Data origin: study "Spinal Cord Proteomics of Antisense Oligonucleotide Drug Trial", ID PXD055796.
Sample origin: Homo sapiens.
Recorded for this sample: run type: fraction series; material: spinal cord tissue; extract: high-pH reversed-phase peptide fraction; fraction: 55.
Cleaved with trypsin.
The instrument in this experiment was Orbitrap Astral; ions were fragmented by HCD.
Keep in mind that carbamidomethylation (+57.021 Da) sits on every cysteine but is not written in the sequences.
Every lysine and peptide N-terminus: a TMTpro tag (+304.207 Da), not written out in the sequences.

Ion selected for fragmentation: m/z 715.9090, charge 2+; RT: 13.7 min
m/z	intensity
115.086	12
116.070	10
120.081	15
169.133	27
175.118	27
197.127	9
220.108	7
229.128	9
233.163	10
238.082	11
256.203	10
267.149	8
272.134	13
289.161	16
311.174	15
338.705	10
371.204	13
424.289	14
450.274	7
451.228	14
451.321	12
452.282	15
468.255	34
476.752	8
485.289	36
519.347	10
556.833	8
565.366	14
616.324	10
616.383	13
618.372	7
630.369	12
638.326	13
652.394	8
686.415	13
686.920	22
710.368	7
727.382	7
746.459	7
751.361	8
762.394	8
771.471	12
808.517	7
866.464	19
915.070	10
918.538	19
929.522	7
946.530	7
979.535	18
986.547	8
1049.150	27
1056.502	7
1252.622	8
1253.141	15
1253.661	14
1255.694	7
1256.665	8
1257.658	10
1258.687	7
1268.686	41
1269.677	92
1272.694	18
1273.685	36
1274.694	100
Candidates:
1. FLSFFPVNR, 99%
Mods: only the fixed ones
Monoisotopic mass: 1429.8043 Da
Precursor error: -0.6 ppm
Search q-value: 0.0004
Protein match: Sacsin (SACS, Q9NZJ4)
Location: 2959-2967
Protein's organism: Homo sapiens
Observed mass: 1429.803 Da
Stretches of unproven order: P6-V7
Fragment annotation: 120.081 [immonium F], 175.118 [y(1)], 272.134 [y(2)-NH3], 289.161 [y(2)], 371.204 [y(3)-NH3], 424.289 [a(1)], 452.282 [b(1)], 468.255 [y(4)-NH3], 565.366 [b(2)], 652.394 [b(3)], 762.394 [y(6)-NH3], 918.538 [a(5)], 946.530 [b(5)], 979.535 [y(8)]